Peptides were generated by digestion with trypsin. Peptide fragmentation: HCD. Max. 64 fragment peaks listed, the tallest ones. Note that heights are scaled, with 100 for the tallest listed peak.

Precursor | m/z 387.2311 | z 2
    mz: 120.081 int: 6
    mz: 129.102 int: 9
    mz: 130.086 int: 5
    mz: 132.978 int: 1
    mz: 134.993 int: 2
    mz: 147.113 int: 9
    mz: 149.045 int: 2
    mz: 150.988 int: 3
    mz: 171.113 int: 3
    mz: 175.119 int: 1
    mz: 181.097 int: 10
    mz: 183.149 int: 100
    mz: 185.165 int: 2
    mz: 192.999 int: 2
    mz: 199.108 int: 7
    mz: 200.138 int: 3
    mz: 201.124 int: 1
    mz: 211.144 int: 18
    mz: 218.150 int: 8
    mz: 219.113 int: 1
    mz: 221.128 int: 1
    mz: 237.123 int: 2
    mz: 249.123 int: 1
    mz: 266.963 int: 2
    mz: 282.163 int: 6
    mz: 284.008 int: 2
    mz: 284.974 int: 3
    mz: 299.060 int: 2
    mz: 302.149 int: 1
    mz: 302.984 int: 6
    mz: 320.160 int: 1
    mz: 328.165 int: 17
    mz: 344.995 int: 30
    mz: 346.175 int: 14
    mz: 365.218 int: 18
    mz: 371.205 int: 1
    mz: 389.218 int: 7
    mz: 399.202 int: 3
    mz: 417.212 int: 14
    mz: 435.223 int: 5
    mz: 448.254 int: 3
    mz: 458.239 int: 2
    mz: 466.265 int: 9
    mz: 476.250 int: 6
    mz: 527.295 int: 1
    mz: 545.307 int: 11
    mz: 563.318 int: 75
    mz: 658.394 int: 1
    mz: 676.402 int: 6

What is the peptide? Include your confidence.
  PLPTFAK - very high

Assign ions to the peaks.
imm. F: 120.08
y1-H2O: 129.10
y1-NH3: 130.09
y1: 147.11
int(PT-CO): 171.11
int(PT-H2O): 181.10
a2: 183.15
int(PT): 199.11
y2-H2O: 200.14
y2-NH3: 201.12
b2: 211.14
y2: 218.15
int(FA): 219.11
int(TF-CO): 221.13
int(TF): 249.12
y5^2: 282.16
int(TFA-H2O): 302.15
int(TFA): 320.16
int(PTF-H2O): 328.17
int(PTF): 346.18
y3: 365.22
int(PTFA): 417.21
y4-H2O: 448.25
y4: 466.27
y5-H2O: 545.31
y5: 563.32
y6-H2O: 658.39
y6: 676.40

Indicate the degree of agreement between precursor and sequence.
By calculation the m/z is 387.2314, which means an error of -0.9 ppm.

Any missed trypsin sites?
None present.

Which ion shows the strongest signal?
At m/z 183.149: a2, corresponding to the first 2 residues (PL), charge 1+, minus CO.